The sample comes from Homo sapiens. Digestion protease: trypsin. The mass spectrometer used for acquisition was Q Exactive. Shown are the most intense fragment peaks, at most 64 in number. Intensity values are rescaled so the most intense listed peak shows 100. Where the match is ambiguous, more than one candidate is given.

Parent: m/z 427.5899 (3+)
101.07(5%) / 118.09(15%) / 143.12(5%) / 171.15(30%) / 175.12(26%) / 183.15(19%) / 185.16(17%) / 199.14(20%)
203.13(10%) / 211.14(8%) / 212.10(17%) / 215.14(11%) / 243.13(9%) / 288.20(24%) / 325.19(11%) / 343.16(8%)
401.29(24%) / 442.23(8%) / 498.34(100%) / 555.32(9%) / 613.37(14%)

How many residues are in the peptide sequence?
Peptide length = 12 residues.

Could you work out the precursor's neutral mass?
1279.748 Da = 3 × (m/z − 1.00728).

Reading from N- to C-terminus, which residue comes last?
Arginine [R].

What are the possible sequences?
VVLEGGIDPILR
Match confidence: very strong, 99%

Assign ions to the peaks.
498.34 -> y4; 171.15 -> a2; 175.12 -> y1; 288.20 -> y2; 401.29 -> y3; 199.14 -> b2; 183.15 -> internal PI-CO; 613.37 -> y5; 215.14 -> internal LE-CO; 555.32 -> b6; 243.13 -> internal LE; 211.14 -> internal PI; 343.16 -> internal GGID

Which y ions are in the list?
y1, y2, y3, y4 and y5.

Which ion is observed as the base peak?
Peak m/z 498.34 -> y4: the last 4 residues (PILR), charge 1+.

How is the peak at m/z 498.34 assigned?
Ion: y4. m/z: 498.34. Corresponds to the last 4 residues (PILR), charge 1+.